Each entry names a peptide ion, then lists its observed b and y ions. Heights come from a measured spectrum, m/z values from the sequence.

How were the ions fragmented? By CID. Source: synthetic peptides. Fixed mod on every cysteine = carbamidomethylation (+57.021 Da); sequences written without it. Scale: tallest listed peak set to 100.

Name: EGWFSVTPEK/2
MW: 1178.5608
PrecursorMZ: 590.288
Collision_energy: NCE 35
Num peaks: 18
187.071 4 b2
276.155 1 y2
373.151 67 b3
373.208 67 y3
404.216 1 y7^2
474.256 100 y4
497.256 12 y8^2
520.219 6 b4
573.324 26 y5
607.251 2 b5
660.356 63 y6
706.320 6 b6
807.367 45 b7
807.425 45 y7
904.420 1 b8
993.504 3 y8
1033.463 2 b9
1050.526 1 y9

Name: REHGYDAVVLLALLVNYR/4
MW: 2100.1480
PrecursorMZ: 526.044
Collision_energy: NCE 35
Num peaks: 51
169.595 1 y2^2
175.119 1 y1
212.109 1 b3^2
215.103 1 b5^3
253.445 1 b6^3
276.150 1 y4^2
277.124 1 b7^3
286.151 1 b2
310.147 1 b8^3
322.151 1 b5^2
332.692 5 y5^2
338.182 6 y2
343.170 1 b9^3
380.865 3 b10^3
389.235 6 y6^2
415.183 1 b7^2
418.559 12 b11^3
423.210 2 b3
424.753 2 y7^2
442.238 46 b12^3
452.225 30 y3
464.717 3 b8^2
479.933 90 b13^3
480.231 90 b4
481.295 5 y8^2
514.251 12 b9^2
517.628 64 b14^3
537.837 1 y9^2
550.651 9 b15^3
551.294 100 y4
570.793 9 b10^2
587.371 1 y10^2
588.665 2 b16^3
627.336 18 b11^2
636.906 1 y11^2
643.295 3 b5
662.854 44 b12^2
664.378 31 y5
719.396 61 b13^2
758.322 1 b6
775.938 15 b14^2
777.462 11 y6
811.469 1 y14^2
825.472 1 b15^2
848.499 3 y7
908.509 1 y16^2
961.583 1 y8
973.031 1 y17^2
1027.496 1 b9
1140.580 1 b10
1173.735 1 y10

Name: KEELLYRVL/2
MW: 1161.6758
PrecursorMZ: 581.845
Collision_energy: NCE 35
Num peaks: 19
231.170 2 y2
258.145 9 b2
332.213 1 y5^2
387.187 30 b3
387.271 30 y3
453.276 2 y7^2
466.764 45 b7^2
500.271 10 b4
516.298 66 b8^2
517.798 1 y8^2
550.335 72 y4
613.356 18 b5
663.419 64 y5
776.419 64 b6
776.503 64 y6
905.545 86 y7
932.520 5 b7
1031.588 2 b8
1034.588 100 y8

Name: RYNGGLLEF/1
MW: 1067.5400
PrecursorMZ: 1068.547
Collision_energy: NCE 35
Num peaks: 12
320.172 1 b2
408.213 1 y3
434.215 3 b3
491.236 3 b4
521.297 1 y4
548.258 3 b5
635.340 1 y6
661.342 5 b6
749.383 1 y7
774.426 11 b7
903.468 100 b8
912.446 2 y8

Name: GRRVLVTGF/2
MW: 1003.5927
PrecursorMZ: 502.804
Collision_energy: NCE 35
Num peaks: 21
166.086 96 y1
214.130 7 b2
223.108 47 y2
235.153 87 b4^2
291.695 21 b5^2
324.155 36 y3
341.230 30 b6^2
370.231 46 b3
391.753 29 b7^2
396.242 8 y7^2
420.264 100 b8^2
423.224 39 y4
469.299 8 b4
474.293 16 y8^2
536.308 4 y5
582.383 9 b5
635.376 6 y6
681.452 10 b6
782.500 1 b7
791.477 19 y7
839.521 53 b8

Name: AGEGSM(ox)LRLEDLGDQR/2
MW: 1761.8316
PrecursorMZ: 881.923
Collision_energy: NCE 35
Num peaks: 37
258.108 1 b3
303.178 74 y2
402.162 1 b5
418.204 1 y3
466.237 1 b9^2
473.235 1 y8^2
475.226 3 y4
530.758 1 b10^2
549.197 1 b6
551.286 1 y9^2
588.272 100 b11^2
588.310 100 y5
607.828 2 y10^2
662.281 1 b7
673.324 1 b13^2
681.346 1 y11^2
703.337 13 y6
730.838 1 b14^2
753.372 29 y13^2
794.867 1 b15^2
818.383 14 b8
832.380 4 y7
846.404 5 y15^2
931.467 2 b9
945.464 4 y8
1060.509 8 b10
1101.565 1 y9
1175.536 88 b11
1214.649 1 y10
1288.620 2 b12
1345.642 1 b13
1361.684 1 y11
1448.716 1 y12
1460.669 87 b14
1505.738 1 y13
1588.727 3 b15
1634.780 1 y14

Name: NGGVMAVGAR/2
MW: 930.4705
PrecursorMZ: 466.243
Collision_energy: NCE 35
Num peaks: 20
172.072 4 b2
175.119 1 y1
229.093 20 b3
246.156 3 y2
303.178 18 y3
328.162 51 b4
352.200 1 y7^2
380.710 1 y8^2
402.246 13 y4
409.221 1 y9^2
459.202 4 b5
473.283 17 y5
530.239 5 b6
604.324 100 y6
629.308 9 b7
686.329 1 b8
703.392 9 y7
757.366 1 b9
760.413 5 y8
817.435 1 y9

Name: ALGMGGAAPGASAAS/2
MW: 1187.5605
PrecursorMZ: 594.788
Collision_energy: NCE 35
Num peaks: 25
177.087 1 y2
185.128 1 b2
242.150 3 b3
248.124 1 y3
335.156 6 y4
373.190 3 b4
406.193 1 y5
430.212 4 b5
463.215 2 y6
487.233 4 b6
558.270 29 b7
560.267 100 y7
629.308 89 b8
631.305 26 y8
702.342 2 y9
726.360 2 b9
759.363 5 y10
783.382 2 b10
816.385 9 y11
854.419 18 b11
941.451 7 b12
947.425 2 y12
1004.447 3 y13
1012.488 31 b13
1083.525 5 b14

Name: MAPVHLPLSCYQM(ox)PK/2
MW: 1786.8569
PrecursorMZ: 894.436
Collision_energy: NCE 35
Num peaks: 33
300.138 1 b3
373.705 1 b7^2
391.201 1 y3
399.206 1 b4
430.247 1 b8^2
465.196 1 y7^2
519.260 1 y4
536.265 9 b5
626.807 1 y10^2
649.349 53 b6
682.323 1 y5
695.336 13 y11^2
699.339 2 b12^2
746.402 1 b7
772.857 1 b13^2
793.397 39 y13^2
821.383 1 b14^2
828.915 1 y14^2
842.354 4 y6
859.486 4 b8
929.386 4 y7
946.518 2 b9
1042.470 1 y8
1106.549 1 b10
1139.522 100 y9
1252.606 17 y10
1269.612 1 b11
1389.665 6 y11
1397.670 2 b12
1488.734 2 y12
1544.706 7 b13
1585.786 1 y13
1641.759 1 b14

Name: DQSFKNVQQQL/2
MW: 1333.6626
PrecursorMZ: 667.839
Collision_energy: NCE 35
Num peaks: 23
244.093 14 b2
260.160 12 y2
331.125 3 b3
388.219 17 y3
410.203 1 b7^2
429.246 1 y7^2
474.233 2 b8^2
478.193 7 b4
516.278 20 y4
538.262 18 b9^2
602.291 100 b10^2
606.288 13 b5
610.325 9 y10^2
615.346 6 y5
720.331 6 b6
729.389 17 y6
819.400 49 b7
857.484 19 y7
947.458 77 b8
1004.552 7 y8
1075.517 57 b9
1091.584 24 y9
1203.575 1 b10

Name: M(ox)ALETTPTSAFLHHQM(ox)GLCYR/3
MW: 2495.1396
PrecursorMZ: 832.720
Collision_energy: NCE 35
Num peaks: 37
332.164 16 b3
338.182 1 y2
408.181 1 y6^2
461.206 11 b4
472.210 1 y7^2
498.213 2 y3
540.739 4 y8^2
562.254 5 b5
609.269 2 y9^2
611.297 1 y4
663.302 7 b6
668.318 2 y5
739.345 3 y11^2
760.355 13 b7
774.864 3 y12^2
777.375 2 b14^2
815.354 28 y6
818.380 2 y13^2
841.404 1 b15^2
861.402 2 b8
868.903 3 y14^2
914.921 1 b16^2
917.430 100 y15^2
943.412 3 y7
943.432 3 b17^2
948.434 1 b9
999.974 1 b18^2
1019.471 43 b10
1079.990 2 b19^2
1080.471 5 y8
1161.521 1 b20^2
1175.059 2 y20^2
1217.530 2 y9
1279.624 1 b12
1416.683 1 b13
1635.752 1 y13
1833.852 1 y15

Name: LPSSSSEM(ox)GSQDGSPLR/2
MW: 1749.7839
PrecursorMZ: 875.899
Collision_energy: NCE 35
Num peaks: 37
288.203 1 y2
298.176 5 b3
385.208 41 b4
385.256 41 y3
430.217 1 y8^2
472.240 13 b5
472.288 13 y4
529.309 84 y5
532.245 3 y10^2
559.272 2 b6
596.767 1 y11^2
640.283 2 y12^2
644.336 29 y6
683.799 3 y13^2
688.315 10 b7
727.315 4 y14^2
770.831 17 y15^2
772.395 22 y7
819.357 100 y16^2
835.350 46 b8
859.427 31 y8
892.372 2 b9
916.448 53 y9
979.404 3 b10
1063.484 37 y10
1107.462 7 b11
1192.526 15 y11
1222.489 51 b12
1279.511 30 b13
1279.558 30 y12
1366.543 27 b14
1366.590 27 y13
1453.622 13 y14
1463.595 1 b15
1540.654 16 y15
1576.680 5 b16
1637.707 1 y16